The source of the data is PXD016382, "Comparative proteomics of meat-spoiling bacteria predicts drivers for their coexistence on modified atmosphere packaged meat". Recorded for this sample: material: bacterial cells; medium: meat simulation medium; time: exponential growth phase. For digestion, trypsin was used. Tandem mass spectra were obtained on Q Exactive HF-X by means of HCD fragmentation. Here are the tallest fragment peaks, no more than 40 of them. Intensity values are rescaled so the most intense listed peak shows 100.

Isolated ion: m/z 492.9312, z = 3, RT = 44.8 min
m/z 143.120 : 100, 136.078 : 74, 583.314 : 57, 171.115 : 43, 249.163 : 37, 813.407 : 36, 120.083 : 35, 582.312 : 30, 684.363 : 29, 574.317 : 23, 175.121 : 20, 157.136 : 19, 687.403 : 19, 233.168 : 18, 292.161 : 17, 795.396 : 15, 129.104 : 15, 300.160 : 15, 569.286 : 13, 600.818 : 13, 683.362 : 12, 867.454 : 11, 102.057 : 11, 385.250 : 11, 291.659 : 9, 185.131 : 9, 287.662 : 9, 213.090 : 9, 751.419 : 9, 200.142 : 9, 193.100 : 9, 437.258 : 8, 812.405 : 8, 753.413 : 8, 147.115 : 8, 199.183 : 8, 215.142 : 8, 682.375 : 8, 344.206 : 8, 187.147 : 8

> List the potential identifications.
YLGYLNALHEQR
How sure: 99%

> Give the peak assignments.
175.121 y1, 569.286 y4, 682.375 y5, 753.413 y6, 867.454 y7, 600.818 y10++, 249.163 a2, 102.057 imm E, 136.078 imm Y

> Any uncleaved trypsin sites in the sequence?
No site was missed.

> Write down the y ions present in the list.
y1, y4, y5, y6, y7 and y10.